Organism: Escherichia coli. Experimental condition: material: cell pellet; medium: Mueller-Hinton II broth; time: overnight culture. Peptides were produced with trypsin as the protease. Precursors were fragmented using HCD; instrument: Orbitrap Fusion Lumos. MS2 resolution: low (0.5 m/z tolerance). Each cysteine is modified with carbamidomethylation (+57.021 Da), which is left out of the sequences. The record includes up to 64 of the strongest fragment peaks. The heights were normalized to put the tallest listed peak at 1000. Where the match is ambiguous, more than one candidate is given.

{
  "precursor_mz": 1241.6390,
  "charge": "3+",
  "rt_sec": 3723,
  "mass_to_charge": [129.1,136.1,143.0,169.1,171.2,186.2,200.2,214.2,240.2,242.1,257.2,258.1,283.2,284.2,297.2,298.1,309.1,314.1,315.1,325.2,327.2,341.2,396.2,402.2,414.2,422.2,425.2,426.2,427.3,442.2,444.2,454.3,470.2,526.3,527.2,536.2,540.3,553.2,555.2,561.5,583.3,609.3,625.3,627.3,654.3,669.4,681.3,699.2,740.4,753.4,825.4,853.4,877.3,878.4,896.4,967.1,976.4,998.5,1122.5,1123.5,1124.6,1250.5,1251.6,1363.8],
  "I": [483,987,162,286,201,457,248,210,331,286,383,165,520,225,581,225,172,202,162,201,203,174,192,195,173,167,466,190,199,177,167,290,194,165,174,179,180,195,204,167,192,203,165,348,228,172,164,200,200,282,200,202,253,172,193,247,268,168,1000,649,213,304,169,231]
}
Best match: AGQPAQQSDLINVAQLTAQYYVLKPEAGNAEHAVK [0.90]
PTMs: none
Formula: C164H260N46O53
Theoretical neutral mass: 3721.9064 Da
Mass error: -3.0 ppm
Share of listed intensity explained: 37%
Source protein: Phosphoglucomutase (pgm, P36938)
Protein positions: 7-41
Protein's organism: Escherichia coli
Order not fixed by the main ion series: A1-Q3, P4-A5, S8-V22, L23-K24, P25-E26, G28-N29, H32-K35
Assignments:
1122.5 → y11
136.1 → imm Y
1123.5 → y11+i
129.1 → b2 or y1-18
425.2 → b5
257.2 → b3
1250.5 → y12 or y23(2+)
454.3 → y4
1363.8 → y13
654.3 → y6
740.4 → a8
825.4 → y8
553.2 → b6
896.4 → y9
583.3 → y5
536.2 → b6-17
681.3 → b7